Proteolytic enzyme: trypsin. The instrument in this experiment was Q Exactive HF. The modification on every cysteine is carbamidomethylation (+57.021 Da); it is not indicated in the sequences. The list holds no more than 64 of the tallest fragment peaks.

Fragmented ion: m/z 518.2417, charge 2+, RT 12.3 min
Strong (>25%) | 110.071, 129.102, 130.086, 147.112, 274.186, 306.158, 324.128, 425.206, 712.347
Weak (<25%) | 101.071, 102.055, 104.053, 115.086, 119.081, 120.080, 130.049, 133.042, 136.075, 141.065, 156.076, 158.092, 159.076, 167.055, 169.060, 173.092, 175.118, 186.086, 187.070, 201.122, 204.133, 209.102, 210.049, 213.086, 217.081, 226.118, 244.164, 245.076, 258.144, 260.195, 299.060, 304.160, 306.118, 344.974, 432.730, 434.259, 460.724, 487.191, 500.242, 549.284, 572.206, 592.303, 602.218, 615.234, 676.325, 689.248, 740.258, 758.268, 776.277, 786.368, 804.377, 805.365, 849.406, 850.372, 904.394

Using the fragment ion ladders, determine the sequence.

The uncharged mass of the precursor at m/z 518.2417 (2+) is 1034.469 Da.

Reading the y ions from the C-terminus, with water plus a proton (19.018) as the start:
y1 147.112: +128.094 = K
y2 260.195: +113.083 = L/I
y4 434.259: +174.064 = perhaps S + S
y5 549.284: +115.025 = D
y6 712.347: +163.063 = Y
y7 849.406: +137.059 = H
What remains between the final y ion and the whole peptide (MH+)? 186.07 = a gap consistent with W, or A + D, or E + G

From the N-terminus, the b series, with one proton (1.007) as its origin:
b ion 187.070: +186.063 = a gap consistent with W, or A + D, or E + G
b ion 324.128: +137.058 = H
b ion 487.191: +163.063 = Y
b ion 602.218: +115.027 = D
b ion 689.248: +87.030 = S
b ion 776.277: +87.029 = S
Difference between MH+ less water and the last b ion: 241.19 = a gap consistent with K + L/I

Reading, N- to C-terminus: <gap 186.063>HYDSSLK (unresolved stretches are given as masses). Mass does not tell L from I, so L stands for either.

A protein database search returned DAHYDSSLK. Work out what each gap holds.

- DA: calculated 186.064, observed 186.063
Its calculated mass is 1034.467 Da, and the precursor gives 1034.469.

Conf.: 0.99
Assigned peaks: {"110.071": "Imm-H", "129.102": "y1-H2O", "130.086": "y1-NH3", "136.075": "Imm-Y", "147.112": "y1", "159.076": "a2", "169.060": "b2-H2O", "187.070": "b2", "201.122": "internal SL", "209.102": "internal AH", "260.195": "y2", "306.118": "b3-H2O", "324.128": "b3", "425.206": "y7²⁺", "434.259": "y4", "460.724": "y8²⁺", "487.191": "b4", "549.284": "y5", "602.218": "b5", "689.248": "b6", "712.347": "y6", "758.268": "b7-H2O", "776.277": "b7", "849.406": "y7"}